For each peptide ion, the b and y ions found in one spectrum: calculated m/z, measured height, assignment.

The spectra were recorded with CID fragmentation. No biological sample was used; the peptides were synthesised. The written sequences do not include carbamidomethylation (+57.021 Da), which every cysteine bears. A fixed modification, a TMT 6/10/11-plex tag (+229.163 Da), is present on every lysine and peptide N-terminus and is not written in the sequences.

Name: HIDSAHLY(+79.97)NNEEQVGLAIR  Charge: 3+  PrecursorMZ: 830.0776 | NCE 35
265.176  1.0 [y5^2]; 288.203  5.0 [y2]; 298.174  2.0 [b3^2];
314.711  2.0 [y6^2]; 359.240  24.0 [y3]; 367.229  10.0 [b1];
377.208  8.0 [b5^2]; 443.261  4.0 [y8^2]; 445.738  49.0 [b6^2];
472.324  9.0 [y4]; 480.313  9.0 [b2]; 502.280  20.0 [b7^2];
507.783  2.0 [y9^2]; 529.346  50.0 [y5]; 564.804  5.0 [y10^2];
595.340  79.0 [b3]; 621.826  7.0 [y11^2]; 623.795  34.0 [b8^2];
628.414  27.0 [y6]; 680.816  28.0 [b9^2]; 682.372  18.0 [b4];
737.838  19.0 [b10^2]; 743.340  13.0 [y12^2]; 753.409  60.0 [b5];
756.473  38.0 [y7]; 799.882  67.0 [y13^2]; 802.359  100.0 [b11^2];
866.880  14.0 [b12^2]; 868.412  29.0 [y14^2]; 885.515  38.0 [y8];
890.468  33.0 [b6]; 903.930  10.0 [y15^2]; 930.909  43.0 [b13^2];
947.446  62.0 [y16^2]; 980.444  33.0 [b14^2]; 1003.552  15.0 [b7];
1004.960  11.0 [y17^2]; 1008.954  34.0 [b15^2]; 1014.558  26.0 [y9];
1061.502  12.0 [y18^2]; 1065.496  39.0 [b16^2]; 1101.015  10.0 [b17^2];
1128.601  20.0 [y10]; 1157.557  23.0 [b18^2]; 1242.644  34.0 [y11];
1246.582  6.0 [b8]; 1360.625  2.0 [b9]; 1485.673  20.0 [y12];
1598.757  8.0 [y13]; 1732.753  2.0 [b12]

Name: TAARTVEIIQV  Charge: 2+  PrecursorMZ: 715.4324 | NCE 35
246.145  2.0 [y2]; 331.218  2.0 [b1]; 359.229  2.0 [y3];
365.724  1.0 [b5^2]; 402.255  3.0 [b2]; 415.258  3.0 [b6^2];
472.313  1.0 [y4]; 473.292  2.0 [b3]; 479.780  31.0 [b7^2];
514.809  3.0 [y9^2]; 536.322  33.0 [b8^2]; 550.327  2.0 [y10^2];
592.864  38.0 [b9^2]; 601.356  12.0 [y5]; 629.393  11.0 [b4];
656.893  100.0 [b10^2]; 700.424  5.0 [y6]; 801.472  6.0 [y7];
829.509  2.0 [b6]; 957.573  2.0 [y8]; 958.552  10.0 [b7];
1028.610  3.0 [y9]; 1071.636  15.0 [b8]; 1099.647  4.0 [y10];
1184.720  22.0 [b9]

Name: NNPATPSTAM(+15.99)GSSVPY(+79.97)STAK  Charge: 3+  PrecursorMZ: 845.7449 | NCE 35
376.276  6.0 [y1]; 447.313  3.0 [y2]; 458.256  4.0 [b2];
488.241  100.0 [y6^2]; 537.775  16.0 [y7^2]; 548.361  2.0 [y3];
581.291  2.0 [y8^2]; 626.346  8.0 [b4]; 635.393  9.0 [y4];
653.318  2.0 [y10^2]; 726.836  3.0 [y11^2]; 727.394  48.0 [b5];
762.354  6.0 [y12^2]; 812.878  9.0 [y13^2]; 824.446  19.0 [b6];
856.394  1.0 [y14^2]; 878.422  3.0 [y5]; 904.921  13.0 [y15^2];
911.478  2.0 [b7]; 955.444  3.0 [y16^2]; 975.475  77.0 [y6];
990.963  1.0 [y17^2]; 1012.526  2.0 [b8]; 1039.489  1.0 [y18^2];
1074.543  5.0 [y7]; 1083.563  2.0 [b9]; 1096.511  1.0 [y19^2];
1161.575  2.0 [y8]; 1230.599  2.0 [b10]; 1461.684  3.0 [b13];
1560.753  15.0 [b14]

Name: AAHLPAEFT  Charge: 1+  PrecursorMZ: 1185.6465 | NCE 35
372.244  9.0 [b2]; 509.303  50.0 [b3]; 564.266  6.0 [y5];
622.387  100.0 [b4]; 677.350  4.0 [y6]; 719.440  2.0 [b5];
790.477  8.0 [b6]; 814.409  8.0 [y7]; 885.446  6.0 [y8];
919.520  35.0 [b7]; 1066.588  41.0 [b8]

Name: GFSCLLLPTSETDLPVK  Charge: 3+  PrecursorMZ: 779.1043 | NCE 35
286.702  2.0 [y3^2]; 343.244  4.0 [y4^2]; 376.276  11.0 [y1];
434.260  1.0 [b2]; 475.344  3.0 [y2]; 515.803  3.0 [y7^2];
521.292  1.0 [b3]; 572.397  100.0 [y3]; 609.843  2.0 [y9^2];
658.369  11.0 [y10^2]; 681.323  7.0 [b4]; 685.481  8.0 [y4];
714.911  4.0 [y11^2]; 771.453  8.0 [y12^2]; 794.407  5.0 [b5];
800.508  7.0 [y5]; 901.556  7.0 [y6]; 907.491  24.0 [b6];
1020.575  69.0 [b7]; 1025.061  1.0 [y16^2]; 1030.598  2.0 [y7];
1218.675  2.0 [y9]; 1305.707  1.0 [b10]; 1315.731  5.0 [y10]